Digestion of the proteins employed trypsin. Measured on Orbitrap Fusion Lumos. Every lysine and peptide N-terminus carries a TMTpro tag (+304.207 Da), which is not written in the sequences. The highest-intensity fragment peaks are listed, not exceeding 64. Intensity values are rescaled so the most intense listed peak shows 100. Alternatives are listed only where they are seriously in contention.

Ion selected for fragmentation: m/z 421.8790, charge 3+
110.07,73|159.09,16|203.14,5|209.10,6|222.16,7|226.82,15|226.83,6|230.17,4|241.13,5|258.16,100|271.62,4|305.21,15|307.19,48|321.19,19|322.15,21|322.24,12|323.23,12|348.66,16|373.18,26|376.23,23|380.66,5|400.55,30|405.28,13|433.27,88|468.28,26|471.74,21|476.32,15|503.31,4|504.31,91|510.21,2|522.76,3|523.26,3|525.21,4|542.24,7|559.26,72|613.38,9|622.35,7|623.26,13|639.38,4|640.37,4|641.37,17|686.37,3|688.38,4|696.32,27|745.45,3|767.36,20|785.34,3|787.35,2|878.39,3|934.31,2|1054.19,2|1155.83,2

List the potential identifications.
{"QAHWN[+0.9840]M[+15.9949]R": "good"}

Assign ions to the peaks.
258.16: y2-CH4SO, 504.31: b2, 433.27: b1, 110.07: H immonium, 559.26: y4-CH4SO, 400.55: precursor-CH4SO+++, 696.32: y5-CH4SO, 373.18: y3-CH4SO, 471.74: b5++, 322.15: y2, 767.36: y6-CH4SO, 321.19: b3++, 641.37: b3, 159.09: W immonium, 348.66: y5-CH4SO++, 476.32: a2, 305.21: cleaved tag, 623.26: y4, 405.28: a1, 613.38: a3, 209.10: int. AH, 380.66: y5++, 510.21: int. AHWN[+0.9840]